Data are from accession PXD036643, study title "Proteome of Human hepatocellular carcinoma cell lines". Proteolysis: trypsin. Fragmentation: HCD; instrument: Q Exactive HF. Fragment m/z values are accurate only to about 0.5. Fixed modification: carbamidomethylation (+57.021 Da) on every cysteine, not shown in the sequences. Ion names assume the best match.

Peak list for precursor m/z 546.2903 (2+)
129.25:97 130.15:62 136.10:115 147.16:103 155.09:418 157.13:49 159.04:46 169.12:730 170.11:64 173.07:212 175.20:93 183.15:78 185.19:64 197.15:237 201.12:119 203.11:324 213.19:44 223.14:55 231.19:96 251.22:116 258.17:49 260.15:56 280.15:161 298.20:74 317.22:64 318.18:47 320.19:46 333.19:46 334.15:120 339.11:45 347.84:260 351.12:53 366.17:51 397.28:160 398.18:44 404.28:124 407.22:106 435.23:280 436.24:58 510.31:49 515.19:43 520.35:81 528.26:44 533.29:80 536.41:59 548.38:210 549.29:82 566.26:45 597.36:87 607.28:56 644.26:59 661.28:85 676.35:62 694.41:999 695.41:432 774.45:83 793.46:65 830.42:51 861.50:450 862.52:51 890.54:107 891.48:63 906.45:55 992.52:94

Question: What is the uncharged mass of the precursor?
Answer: 1090.566 Da; that is (m/z − 1.00728) times 2.

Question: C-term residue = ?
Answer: Lysine (K)

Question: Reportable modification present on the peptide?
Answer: No modifications to list.

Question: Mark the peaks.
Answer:
  147.16 y1
  260.15 y2
  317.22 y3
  404.28 y4
  533.29 y5
  661.28 y6
  774.45 y7
  861.50 y8
  992.52 y9
  231.19 b2
  318.18 b3
  644.26 y6-NH3
  213.19 b2-H2O
  203.11 a2
  862.52 y8 M+1

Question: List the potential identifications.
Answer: VMSLQESGLK, probability 0.99

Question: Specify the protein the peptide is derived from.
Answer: Filamin-B (FLNB, O75369), residues 2292 to 2301.

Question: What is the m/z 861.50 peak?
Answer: m/z 861.50 is assigned as y8, that is, the last 8 residues (SLQESGLK), charge 1+.

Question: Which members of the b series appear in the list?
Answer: b2 and b3.